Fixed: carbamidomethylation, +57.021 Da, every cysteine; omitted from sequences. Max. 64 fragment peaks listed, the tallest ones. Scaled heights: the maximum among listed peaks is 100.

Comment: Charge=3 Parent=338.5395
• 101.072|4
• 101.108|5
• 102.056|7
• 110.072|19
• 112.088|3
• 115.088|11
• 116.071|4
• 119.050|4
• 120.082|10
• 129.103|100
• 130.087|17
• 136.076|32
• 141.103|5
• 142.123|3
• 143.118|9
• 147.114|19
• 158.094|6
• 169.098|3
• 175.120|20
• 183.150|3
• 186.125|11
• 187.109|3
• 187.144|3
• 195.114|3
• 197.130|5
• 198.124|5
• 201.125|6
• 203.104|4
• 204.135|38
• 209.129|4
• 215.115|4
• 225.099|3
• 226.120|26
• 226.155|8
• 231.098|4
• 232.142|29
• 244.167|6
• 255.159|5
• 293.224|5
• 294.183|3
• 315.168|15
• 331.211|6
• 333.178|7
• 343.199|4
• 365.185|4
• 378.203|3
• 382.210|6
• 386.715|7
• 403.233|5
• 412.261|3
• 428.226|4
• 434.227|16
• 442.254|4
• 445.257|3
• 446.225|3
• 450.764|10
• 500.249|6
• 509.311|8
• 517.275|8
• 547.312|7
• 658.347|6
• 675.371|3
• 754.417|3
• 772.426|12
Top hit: IKPQLTEGK (almost certain, 99%)
Monoisotopic mass: 1012.5917 Da
Intensity explained: 49%
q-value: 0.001
Protein: Ketol-acid reductoisomerase, mitochondrial (ILV5, A0A1D8PPG7)
Observed mass: 1012.597 Da
Termini: one end was not made by the enzyme
Labelled peaks: [(147.114, "y1 +K"), (204.135, "y2 +G"), (333.178, "y3 +E"), (434.227, "y4 +T"), (547.312, "y5 +L"), (675.371, "y6 +Q"), (772.426, "y7 +P"), (386.715, "y7++"), (450.764, "y8++ +K"), (129.103, "y1-H2O"), (130.087, "y1-NH3"), (186.125, "y2-H2O"), (187.109, "y2-NH3"), (315.168, "y3-H2O"), (658.347, "y6-NH3"), (754.417, "y7-H2O"), (378.203, "y7-NH3++"), (442.254, "y8-NH3++"), (343.199, "internal-QLT"), (101.072, "Imm-Q"), (101.108, "Imm-K"), (102.056, "Imm-E")]

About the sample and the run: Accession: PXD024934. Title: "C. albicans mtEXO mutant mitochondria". The sample was sourced from Candida albicans. Sample details: material: isolated mitochondria; extract: FASP trypsin digest. The protein sample was treated with trypsin for digestion. The instrument was LTQ Orbitrap Elite, and the fragmentation method was HCD.